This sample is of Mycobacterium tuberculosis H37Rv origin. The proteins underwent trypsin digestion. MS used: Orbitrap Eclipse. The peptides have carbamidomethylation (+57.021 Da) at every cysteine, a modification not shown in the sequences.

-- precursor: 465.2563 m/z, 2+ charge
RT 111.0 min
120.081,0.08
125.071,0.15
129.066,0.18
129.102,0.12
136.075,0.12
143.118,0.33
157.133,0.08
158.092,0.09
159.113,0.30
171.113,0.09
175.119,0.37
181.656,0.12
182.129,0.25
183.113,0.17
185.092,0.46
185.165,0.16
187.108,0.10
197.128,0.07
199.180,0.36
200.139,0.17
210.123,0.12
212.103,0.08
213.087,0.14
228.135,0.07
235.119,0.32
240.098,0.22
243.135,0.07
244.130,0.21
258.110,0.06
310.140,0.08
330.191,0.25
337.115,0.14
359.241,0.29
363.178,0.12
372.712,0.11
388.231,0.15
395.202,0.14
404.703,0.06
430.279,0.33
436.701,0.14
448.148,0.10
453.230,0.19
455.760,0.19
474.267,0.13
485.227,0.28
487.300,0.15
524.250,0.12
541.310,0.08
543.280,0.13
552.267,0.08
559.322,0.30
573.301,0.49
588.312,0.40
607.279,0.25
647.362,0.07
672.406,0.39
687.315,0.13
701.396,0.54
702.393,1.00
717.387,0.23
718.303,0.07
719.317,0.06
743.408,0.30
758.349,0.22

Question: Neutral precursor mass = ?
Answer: Take the m/z, subtract 1.00728, multiply what remains by 2, and you get 928.498 Da.

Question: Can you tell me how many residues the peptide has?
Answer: The peptide is 8 residues long.

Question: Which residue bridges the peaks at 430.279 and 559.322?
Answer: Spacing 129.043 -> glutamate (E), residue mass 129.043.

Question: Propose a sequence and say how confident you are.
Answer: EQLEAALR
Match confidence: firm

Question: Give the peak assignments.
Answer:
ion	m/z
y1-NH3+	158.092
y1+	175.119
b2-H2O+	240.098
b2+	258.110
y3+	359.241
y4+	430.279
y5-H2O+	541.310
y5+	559.322
y6+	672.406

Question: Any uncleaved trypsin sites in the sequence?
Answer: None present.

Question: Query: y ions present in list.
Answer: y1, y3, y4, y5 and y6.

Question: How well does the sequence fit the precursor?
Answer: With a calculated m/z of 465.2562, the error comes to +0.3 ppm.